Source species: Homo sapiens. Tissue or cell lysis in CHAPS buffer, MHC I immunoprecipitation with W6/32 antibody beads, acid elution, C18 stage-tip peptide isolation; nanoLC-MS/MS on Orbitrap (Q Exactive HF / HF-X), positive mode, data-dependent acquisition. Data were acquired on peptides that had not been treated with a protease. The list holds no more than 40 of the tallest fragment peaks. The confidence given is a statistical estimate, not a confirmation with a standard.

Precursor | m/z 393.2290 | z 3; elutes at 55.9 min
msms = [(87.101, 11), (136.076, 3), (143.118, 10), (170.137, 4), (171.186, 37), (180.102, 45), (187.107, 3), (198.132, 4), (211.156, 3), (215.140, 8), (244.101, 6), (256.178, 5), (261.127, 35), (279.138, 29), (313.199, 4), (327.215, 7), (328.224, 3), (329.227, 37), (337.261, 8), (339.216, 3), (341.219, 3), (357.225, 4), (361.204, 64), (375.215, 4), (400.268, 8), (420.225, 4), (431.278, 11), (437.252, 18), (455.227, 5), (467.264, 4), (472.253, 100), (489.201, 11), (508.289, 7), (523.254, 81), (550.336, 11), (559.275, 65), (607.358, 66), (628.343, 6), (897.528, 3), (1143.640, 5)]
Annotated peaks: 136.08 immonium Y | 256.18 b(2) | 327.22 int GIR | 329.23 a(3) | 339.22 b(3)-H2O | 357.23 b(3) | 420.23 y(3)-NH3 | 437.25 y(3) | 455.23 b(4)-NH3 | 472.25 b(4) | 550.34 y(4) | 607.36 y(5) | 628.34 b(6) | 897.53 b(8)
Assignment: RVTDVGIRYV
Match probability: 0.99
PTMs: none
Calculated monoisotopic mass: 1176.6615 Da
Mass error: +3.1 ppm
Bonds covered: 7 of 9
Protein's organism: Homo sapiens
Order taken from the database: R1-V2, Y9-V10